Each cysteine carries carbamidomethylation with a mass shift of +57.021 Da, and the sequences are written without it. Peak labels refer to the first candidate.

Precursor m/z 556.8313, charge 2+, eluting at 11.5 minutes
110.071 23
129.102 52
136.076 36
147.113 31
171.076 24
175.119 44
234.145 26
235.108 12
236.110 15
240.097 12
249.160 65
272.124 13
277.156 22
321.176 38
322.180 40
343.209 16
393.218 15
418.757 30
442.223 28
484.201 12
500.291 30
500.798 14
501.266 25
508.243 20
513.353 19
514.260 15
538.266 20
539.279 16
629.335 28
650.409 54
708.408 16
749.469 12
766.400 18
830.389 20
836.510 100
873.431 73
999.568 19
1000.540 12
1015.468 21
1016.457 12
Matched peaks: y7 = 836.51, a2 = 249.16, y5 = 650.41, y1-H2O = 129.10, immonium Y = 136.08, y1 = 147.11, y8++ = 500.29, y7++ = 418.76, immonium H = 110.07, b2 = 277.16, y4 = 513.35, y8 = 999.57, y6 = 749.47
Putative peptide: LYSVHRPIK
Confidence: 0.99
Molecular formula: C52H85N15O12
Precursor mass error: -1.9 ppm
Explained intensity: 45%
Bond coverage: 6 of 8
Protein: Microfibrillar-associated protein 5 (MFAP5, Q28022)
Precursor neutral mass: 1111.648 Da
Residues the ladder does not order: R6-I8

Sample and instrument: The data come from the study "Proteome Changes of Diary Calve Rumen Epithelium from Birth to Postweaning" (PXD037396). The material is from Bos taurus. Sample details: strain: Holstein; material: rumen epithelium. The protein sample was treated with trypsin for digestion. Run on Q Exactive HF, fragmented with HCD.